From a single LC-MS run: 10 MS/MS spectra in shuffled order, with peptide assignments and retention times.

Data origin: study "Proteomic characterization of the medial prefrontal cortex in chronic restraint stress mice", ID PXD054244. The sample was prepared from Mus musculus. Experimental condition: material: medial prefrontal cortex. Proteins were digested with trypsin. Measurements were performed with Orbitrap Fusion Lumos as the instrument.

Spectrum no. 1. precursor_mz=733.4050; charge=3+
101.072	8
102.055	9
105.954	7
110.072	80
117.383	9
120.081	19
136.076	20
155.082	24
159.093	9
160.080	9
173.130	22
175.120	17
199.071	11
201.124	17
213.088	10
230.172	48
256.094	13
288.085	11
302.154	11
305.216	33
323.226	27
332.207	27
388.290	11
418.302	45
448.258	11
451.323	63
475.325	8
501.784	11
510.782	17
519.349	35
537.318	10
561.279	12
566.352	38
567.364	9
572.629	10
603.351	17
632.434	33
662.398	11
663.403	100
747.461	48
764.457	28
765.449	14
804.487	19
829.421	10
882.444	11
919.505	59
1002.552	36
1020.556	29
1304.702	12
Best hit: [TMTpro]-LTLDGDTVDSITPDK[TMTpro]
Match probability: 90%
Peak identities: 173.130 int(TV-CO), 201.124 int(TV), 213.088 int(PD), 288.085 int(DGD), 305.216 intact tag, 332.207 y3++, 418.302 b1, 451.323 y1, 519.349 b2, 566.352 y2, 632.434 b3, 663.403 y3, 747.461 b4, 764.457 y4, 804.487 b5, 882.444 y14-NH3++, 919.505 b6, 1002.552 b7-H2O, 1020.556 b7
Recorded at 44.1 min

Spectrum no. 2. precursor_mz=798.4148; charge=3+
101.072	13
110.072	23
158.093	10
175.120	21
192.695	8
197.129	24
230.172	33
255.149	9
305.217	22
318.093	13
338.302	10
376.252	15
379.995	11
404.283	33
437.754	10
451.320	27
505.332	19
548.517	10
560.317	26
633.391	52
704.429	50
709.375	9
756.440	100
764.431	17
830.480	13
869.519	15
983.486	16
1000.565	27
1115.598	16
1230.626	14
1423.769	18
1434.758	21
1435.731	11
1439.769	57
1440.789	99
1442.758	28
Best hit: [TMTpro]-VTQATSNASNDMLPVITGNR
Match probability: 90%
Peak identities: 101.072 immonium Q, 158.093 y1-NH3, 175.120 y1, 197.129 int(PV), 305.217 intact tag, 404.283 b1, 505.332 b2, 560.317 y5, 633.391 b3, 704.429 b4, 756.440 y7, 869.519 y8, 1000.565 y9, 1115.598 y10
Recorded at 41.4 min

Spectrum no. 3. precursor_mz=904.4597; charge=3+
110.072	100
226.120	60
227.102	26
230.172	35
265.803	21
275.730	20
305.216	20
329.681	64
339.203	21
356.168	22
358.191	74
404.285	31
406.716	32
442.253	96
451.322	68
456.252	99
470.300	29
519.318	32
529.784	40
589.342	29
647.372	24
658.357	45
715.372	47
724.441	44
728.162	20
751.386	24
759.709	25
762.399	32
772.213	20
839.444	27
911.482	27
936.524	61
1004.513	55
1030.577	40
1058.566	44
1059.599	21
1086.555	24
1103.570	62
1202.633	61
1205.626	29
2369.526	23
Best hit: [TMTpro]-SEHGPVFFPESEQPDC[Carbamidomethyl]LK[TMTpro]
Match probability: 99%
Peak identities: 110.072 immonium H, 226.120 int(QP), 227.102 int(PE), 305.216 intact tag, 329.681 b3++, 358.191 b4++, 406.716 b5++, 451.322 y1, 456.252 b6++, 529.784 b7++, 658.357 b3, 715.372 b4, 724.441 y3, 911.482 b6, 936.524 y5, 1030.577 a7, 1058.566 b7, 1205.626 b8
Recorded at 39.5 min

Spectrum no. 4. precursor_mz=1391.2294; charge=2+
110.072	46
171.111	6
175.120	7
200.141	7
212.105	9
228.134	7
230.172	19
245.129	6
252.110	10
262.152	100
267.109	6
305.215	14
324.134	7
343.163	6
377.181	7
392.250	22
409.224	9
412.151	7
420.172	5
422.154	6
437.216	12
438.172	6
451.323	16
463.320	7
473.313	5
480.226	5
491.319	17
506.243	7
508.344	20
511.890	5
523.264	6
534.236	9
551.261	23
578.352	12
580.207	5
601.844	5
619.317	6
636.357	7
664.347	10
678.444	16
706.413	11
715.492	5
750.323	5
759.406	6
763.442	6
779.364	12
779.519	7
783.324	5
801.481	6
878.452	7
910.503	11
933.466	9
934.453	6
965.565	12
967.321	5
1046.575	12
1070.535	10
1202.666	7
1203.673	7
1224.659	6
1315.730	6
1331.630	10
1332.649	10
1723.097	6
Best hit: [TMTpro]-SVSQGFC[Carbamidomethyl]FNILC[Carbamidomethyl]VGETGLGK[TMTpro]
Match probability: 90%
Peak identities: 228.134 int(GLG), 305.215 intact tag, 392.250 b1, 422.154 int(C[Carbamidomethyl]FN), 451.323 y1, 463.320 a2, 473.313 b2-H2O, 491.319 b2, 508.344 y2, 578.352 b3, 678.444 y4, 706.413 b4, 763.442 b5, 910.503 b6, 965.565 y7, 1070.535 b7, 1224.659 y9
Recorded at 57.9 min

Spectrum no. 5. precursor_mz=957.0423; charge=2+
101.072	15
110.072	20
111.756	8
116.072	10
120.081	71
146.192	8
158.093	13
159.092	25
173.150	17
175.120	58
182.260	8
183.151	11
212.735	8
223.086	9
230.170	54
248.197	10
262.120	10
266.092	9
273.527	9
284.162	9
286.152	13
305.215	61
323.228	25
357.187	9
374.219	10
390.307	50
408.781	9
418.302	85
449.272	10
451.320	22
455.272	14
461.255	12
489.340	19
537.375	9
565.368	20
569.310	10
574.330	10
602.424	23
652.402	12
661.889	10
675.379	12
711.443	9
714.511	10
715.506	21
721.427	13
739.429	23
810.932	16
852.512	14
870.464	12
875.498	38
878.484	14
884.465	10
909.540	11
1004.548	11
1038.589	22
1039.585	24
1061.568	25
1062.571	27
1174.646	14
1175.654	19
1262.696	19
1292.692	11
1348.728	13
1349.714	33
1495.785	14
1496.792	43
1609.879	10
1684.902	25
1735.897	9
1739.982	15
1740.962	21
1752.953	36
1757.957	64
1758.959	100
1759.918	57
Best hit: [TMTpro]-LFSSLGELSTISAQR
Match probability: 99%
Peak identities: 101.072 immonium Q, 120.081 immonium F, 158.093 y1-NH3, 175.120 y1, 286.152 y2-NH3, 305.215 intact tag, 357.187 y3-NH3, 374.219 y3, 390.307 a1, 418.302 b1, 461.255 y4, 537.375 a2, 565.368 b2, 574.330 y5, 652.402 b3, 675.379 y6, 711.443 a4, 721.427 b4-H2O, 739.429 b4, 852.512 b5, 875.498 y8, 909.540 b6, 1004.548 y9, 1038.589 b7, 1039.585 b7 M+1, 1061.568 y10, 1062.571 y10 M+1, 1174.646 y11, 1175.654 y11 M+1, 1348.728 y13, 1495.785 y14
Recorded at 55.1 min

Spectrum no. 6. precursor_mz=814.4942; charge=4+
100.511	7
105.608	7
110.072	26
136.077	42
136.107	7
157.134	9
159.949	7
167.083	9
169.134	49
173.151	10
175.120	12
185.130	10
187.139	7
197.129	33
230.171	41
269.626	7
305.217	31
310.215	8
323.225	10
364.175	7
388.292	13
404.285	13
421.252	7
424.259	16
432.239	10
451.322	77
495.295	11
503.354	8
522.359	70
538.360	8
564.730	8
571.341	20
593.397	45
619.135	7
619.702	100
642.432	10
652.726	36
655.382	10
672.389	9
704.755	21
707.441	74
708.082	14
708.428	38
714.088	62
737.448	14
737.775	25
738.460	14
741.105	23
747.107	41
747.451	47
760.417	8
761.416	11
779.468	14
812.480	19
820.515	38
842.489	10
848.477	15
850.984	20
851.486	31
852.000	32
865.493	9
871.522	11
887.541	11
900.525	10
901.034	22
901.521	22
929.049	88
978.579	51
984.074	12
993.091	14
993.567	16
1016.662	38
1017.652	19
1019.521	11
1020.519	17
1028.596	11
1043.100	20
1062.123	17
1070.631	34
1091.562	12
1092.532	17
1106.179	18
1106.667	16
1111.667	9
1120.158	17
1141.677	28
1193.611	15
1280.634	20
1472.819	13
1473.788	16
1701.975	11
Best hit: [TMTpro]-VVRPQGAEPAK[TMTpro]DVPSVPVLNAAK[TMTpro]
Match probability: 99%
Peak identities: 169.134 int(VP-CO), 197.129 int(VP), 305.217 intact tag, 310.215 int(PVL), 404.285 b1, 424.259 int(PVLN), 451.322 y1, 495.295 int(PVLNA), 503.354 b2, 522.359 y2, 571.341 b8++, 593.397 y3, 619.702 b12+++, 642.432 b3-NH3, 652.726 b13+++, 655.382 b10++, 707.441 y4, 714.088 b15+++, 747.107 b16+++, 779.468 b17+++, 812.480 b18+++, 820.515 y5, 871.522 b11++, 929.049 b12++, 978.579 b13++, 1016.662 y7, 1062.123 b15-NH3++, 1070.631 b15++, 1120.158 b16++, 1141.677 b8
Recorded at 36.5 min

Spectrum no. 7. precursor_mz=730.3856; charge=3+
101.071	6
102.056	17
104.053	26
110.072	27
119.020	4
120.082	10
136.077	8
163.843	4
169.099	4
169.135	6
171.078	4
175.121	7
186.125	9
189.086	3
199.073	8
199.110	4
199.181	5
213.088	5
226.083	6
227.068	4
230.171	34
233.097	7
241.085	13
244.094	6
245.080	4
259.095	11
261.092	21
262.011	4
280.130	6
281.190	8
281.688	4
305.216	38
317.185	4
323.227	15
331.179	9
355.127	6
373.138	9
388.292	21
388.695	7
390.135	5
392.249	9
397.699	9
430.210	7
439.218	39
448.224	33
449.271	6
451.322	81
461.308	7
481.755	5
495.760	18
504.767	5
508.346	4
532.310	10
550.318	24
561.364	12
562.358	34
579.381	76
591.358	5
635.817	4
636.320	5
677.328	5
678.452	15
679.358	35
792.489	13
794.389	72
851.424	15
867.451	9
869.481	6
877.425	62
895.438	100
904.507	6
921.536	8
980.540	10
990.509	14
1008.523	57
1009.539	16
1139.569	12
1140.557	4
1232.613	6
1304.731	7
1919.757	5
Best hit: [TMTpro]-SGTEDTLMEENVQK[TMTpro]
Match probability: 99%
Peak identities: 101.071 immonium Q, 102.056 immonium E, 104.053 immonium M, 226.083 int(EN-H2O), 227.068 int(ED-H2O), 233.097 int(ME-CO), 241.085 int(EE-H2O), 244.094 int(EN), 245.080 int(ED), 259.095 int(EE), 261.092 int(ME), 305.216 intact tag, 355.127 int(EEN-H2O), 373.138 int(EEN), 390.135 int(MEE), 392.249 b1, 449.271 b2, 451.322 y1, 532.310 b3-H2O, 550.318 b3, 562.358 y2-NH3, 579.381 y2, 678.452 y3, 679.358 b4, 792.489 y4, 794.389 b5, 877.425 b6-H2O, 895.438 b6, 904.507 y5-NH3, 921.536 y5, 990.509 b7-H2O, 1008.523 b7, 1139.569 b8
Recorded at 34.2 min

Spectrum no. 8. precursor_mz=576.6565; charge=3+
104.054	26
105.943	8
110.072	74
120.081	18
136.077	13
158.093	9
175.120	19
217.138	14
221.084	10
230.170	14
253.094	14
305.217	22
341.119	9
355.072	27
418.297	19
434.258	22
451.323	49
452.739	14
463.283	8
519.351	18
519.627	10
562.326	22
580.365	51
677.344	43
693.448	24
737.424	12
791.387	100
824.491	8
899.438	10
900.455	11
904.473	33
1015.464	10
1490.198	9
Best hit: [TMTpro]-EQDNLMLEK[TMTpro]
Match probability: 99%
Peak identities: 104.054 immonium M, 305.217 intact tag, 434.258 b1, 451.323 y1, 580.365 y2, 677.344 b3, 693.448 y3, 791.387 b4, 824.491 y4, 904.473 b5
Recorded at 37.0 min

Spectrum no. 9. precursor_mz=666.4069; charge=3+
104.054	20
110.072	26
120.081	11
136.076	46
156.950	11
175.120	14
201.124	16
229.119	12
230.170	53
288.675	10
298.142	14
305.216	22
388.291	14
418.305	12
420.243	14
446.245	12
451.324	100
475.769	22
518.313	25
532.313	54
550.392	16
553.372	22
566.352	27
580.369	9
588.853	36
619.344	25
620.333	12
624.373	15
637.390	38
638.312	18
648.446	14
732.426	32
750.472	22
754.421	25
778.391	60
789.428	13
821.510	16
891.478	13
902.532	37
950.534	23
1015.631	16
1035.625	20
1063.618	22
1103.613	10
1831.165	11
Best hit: [TMTpro]-RDISSSLIALADK[TMTpro]
Match probability: 98%
Peak identities: 288.675 b2++, 305.216 intact tag, 451.324 y1, 475.769 b6++, 532.313 b7++, 566.352 y2, 588.853 b8++, 624.373 b9++, 637.390 y3, 750.472 y4, 821.510 y5, 950.534 b6, 1035.625 a7, 1063.618 b7
Recorded at 45.0 min

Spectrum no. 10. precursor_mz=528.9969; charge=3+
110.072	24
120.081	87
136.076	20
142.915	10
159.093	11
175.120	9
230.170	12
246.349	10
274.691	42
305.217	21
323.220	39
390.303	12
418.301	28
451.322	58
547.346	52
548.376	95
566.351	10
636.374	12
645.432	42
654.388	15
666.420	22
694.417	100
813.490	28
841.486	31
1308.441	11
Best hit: [TMTpro]-LEFFVPPK[TMTpro]
Match probability: 99%
Peak identities: 120.081 immonium F, 274.691 y2++, 305.217 intact tag, 323.220 y3++, 390.303 a1, 418.301 b1, 451.322 y1, 547.346 b2, 548.376 y2, 645.432 y3, 666.420 a3, 694.417 b3, 813.490 a4, 841.486 b4
Recorded at 50.9 min